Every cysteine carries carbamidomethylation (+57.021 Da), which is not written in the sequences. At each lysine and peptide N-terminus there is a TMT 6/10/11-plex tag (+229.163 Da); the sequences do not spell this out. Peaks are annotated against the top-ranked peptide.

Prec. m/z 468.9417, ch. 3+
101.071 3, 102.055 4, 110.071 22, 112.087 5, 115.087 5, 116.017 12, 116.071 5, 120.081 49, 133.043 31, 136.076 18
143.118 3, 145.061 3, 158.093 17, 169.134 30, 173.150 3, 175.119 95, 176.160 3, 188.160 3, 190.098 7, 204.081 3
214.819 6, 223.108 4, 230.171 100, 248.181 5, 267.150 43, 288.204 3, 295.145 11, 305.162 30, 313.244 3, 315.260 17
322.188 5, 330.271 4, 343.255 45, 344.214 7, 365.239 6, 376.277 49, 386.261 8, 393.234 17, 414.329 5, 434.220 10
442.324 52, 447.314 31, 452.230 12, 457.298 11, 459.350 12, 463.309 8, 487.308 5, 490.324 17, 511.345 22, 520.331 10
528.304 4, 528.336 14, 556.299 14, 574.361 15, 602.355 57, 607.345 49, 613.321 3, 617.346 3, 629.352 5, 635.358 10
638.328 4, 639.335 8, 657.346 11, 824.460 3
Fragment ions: 133.043 Imm-C(cam), 230.171 tag ion, 315.260 a1, 343.255 b1, 376.277 y1, 414.329 a2, 442.324 b2, 447.314 y2, 574.361 a3, 602.355 b3, 607.345 y3
Assignment: LVCPVCAK (confidence 99%)
Mods: only the fixed ones; Chemical formula: C56[13C]8H111N13[15N]2O15S2; Bond coverage: 6 of 7; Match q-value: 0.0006; Species: Homo sapiens

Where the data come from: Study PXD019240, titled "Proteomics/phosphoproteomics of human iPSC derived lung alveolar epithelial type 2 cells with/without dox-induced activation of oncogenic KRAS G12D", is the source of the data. Species of origin: Homo sapiens. The sample: strain: iPSC line with NKX2-1 GFP and SFTPC tdTomato reporters; material: iPSC-derived alveolar epithelial type 2 cells; genotype: doxycycline-inducible KRAS G12D in AAVS1; extract: whole proteome; tmt mix: doxycycline vs vehicle. Proteins were digested with trypsin. The instrument was Q Exactive HF-X. Processing: isotope clusters collapsed and converted to charge 1; other peaks left as measured.